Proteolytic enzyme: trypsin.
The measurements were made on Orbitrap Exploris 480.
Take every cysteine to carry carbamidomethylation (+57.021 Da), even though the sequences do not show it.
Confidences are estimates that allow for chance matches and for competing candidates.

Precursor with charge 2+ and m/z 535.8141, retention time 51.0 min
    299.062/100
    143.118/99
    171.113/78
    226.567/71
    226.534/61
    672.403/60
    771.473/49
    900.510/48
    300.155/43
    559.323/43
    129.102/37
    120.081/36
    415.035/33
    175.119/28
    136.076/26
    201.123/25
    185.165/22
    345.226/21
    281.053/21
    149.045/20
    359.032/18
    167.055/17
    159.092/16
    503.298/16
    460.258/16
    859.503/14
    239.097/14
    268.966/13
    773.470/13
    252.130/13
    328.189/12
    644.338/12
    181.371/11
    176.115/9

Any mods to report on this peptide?
Nope.

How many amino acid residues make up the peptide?
Peptide length = 10 residues.

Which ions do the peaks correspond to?
mz,ion
175.119,y1
345.226,y3
559.323,y5
672.403,y6
771.473,y7
900.510,y8
171.113,b2
300.155,b3
328.189,y6-NH3++
143.118,a2

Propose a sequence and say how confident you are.
AVEVIVDVAR
How sure: confident
Also possible: none found

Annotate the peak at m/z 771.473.
m/z 771.473: y7, the last 7 residues (VIVDVAR), charge 1+.